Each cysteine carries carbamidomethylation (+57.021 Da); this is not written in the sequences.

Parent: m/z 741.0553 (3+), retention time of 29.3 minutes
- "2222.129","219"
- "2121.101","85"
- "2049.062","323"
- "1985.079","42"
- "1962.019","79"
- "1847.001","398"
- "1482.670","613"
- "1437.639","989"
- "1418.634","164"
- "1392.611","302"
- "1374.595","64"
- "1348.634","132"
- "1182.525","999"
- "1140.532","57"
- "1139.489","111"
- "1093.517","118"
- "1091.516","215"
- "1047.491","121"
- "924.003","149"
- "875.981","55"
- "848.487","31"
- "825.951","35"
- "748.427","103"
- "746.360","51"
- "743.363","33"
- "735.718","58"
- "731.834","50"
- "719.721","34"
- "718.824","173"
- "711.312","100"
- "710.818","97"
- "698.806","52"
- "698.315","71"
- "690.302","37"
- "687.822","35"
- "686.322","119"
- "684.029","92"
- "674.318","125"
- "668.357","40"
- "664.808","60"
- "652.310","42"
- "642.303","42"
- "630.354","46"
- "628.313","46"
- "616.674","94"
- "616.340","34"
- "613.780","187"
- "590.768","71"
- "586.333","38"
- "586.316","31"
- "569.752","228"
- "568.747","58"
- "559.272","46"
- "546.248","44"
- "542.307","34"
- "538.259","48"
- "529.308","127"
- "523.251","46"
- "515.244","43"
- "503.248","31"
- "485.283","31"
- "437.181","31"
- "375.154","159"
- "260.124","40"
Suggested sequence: TASDPVVEKDKGM[Oxidation]VPYEIVK
Match confidence: fairly high, 90%
Modifications: oxidation on M13; Formula: C98H161N23O33S; Monoisotopic mass: 2220.1348 Da; Bond coverage: 6 of 19; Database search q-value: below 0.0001; Organism: Caulobacter vibrioides; Precursor neutral mass: 2220.144 Da; Stretches of unproven order: T1-A2, P5-V6, V7-M13, P15-K20
Matched peaks:
mz,ion
260.12,b3+
375.15,b4+
687.82,b13++
719.72,prec-CH4SO+++
748.43,y6+
825.95,y14++
924.00,y16++
1847.00,y16+
1962.02,y17+
2049.06,y18+

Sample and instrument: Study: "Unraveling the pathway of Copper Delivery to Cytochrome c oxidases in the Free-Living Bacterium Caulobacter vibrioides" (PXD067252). This sample is of Caulobacter vibrioides NA1000 origin. The sample: strain: NA1000; material: whole cells. Digestion of the proteins employed trypsin. For these measurements the instrument was timsTOF Pro.